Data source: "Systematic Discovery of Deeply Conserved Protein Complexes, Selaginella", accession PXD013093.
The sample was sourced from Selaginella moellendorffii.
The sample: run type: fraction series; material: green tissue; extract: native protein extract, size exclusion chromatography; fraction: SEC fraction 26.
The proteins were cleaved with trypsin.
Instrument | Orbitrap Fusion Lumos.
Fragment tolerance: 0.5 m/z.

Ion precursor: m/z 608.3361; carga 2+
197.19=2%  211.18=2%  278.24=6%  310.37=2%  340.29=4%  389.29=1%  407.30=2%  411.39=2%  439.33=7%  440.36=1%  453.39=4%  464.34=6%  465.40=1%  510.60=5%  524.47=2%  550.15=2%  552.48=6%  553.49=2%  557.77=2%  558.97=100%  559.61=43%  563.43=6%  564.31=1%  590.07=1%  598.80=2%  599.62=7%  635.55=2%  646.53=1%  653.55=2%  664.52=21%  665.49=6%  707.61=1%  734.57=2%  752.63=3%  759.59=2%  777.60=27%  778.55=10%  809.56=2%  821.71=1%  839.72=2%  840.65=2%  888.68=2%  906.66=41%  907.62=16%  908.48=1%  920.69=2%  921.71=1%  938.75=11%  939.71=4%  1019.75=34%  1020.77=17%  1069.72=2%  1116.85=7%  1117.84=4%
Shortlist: {"VPIEITVGEMK": "near certain"}
Calculated monoisotopic mass: 1214.6581 Da | Precursor error: -0.3 ppm | Matched intensity: 82% | Neutral mass: 1214.658 Da
Fragment annotation:
- 558.97: y10^2+
- 906.66: y8
- 1019.75: y9
- 777.60: y7
- 664.52: y6
- 1020.77: y9 isotope
- 907.62: y8 isotope
- 938.75: b9
- 778.55: y7 isotope
- 439.33: b4
- 1116.85: y10
- 599.62: p-18^2+
- 464.34: y4
- 552.48: b5
- 563.43: y5
- 665.49: y6 isotope
- 278.24: y2
- 510.60: y9^2+
- 1117.84: y10 isotope
- 939.71: b9 isotope
- 752.63: b7
- 550.15: y10-18^2+
- 920.69: b9-18
- 653.55: b6
- 635.55: b6-18
- 1069.72: b10
- 524.47: a5
- 553.49: b5 isotope
- 465.40: y4 isotope
- 921.71: b9-18 isotope
- 440.36: b4 isotope
- 564.31: y5 isotope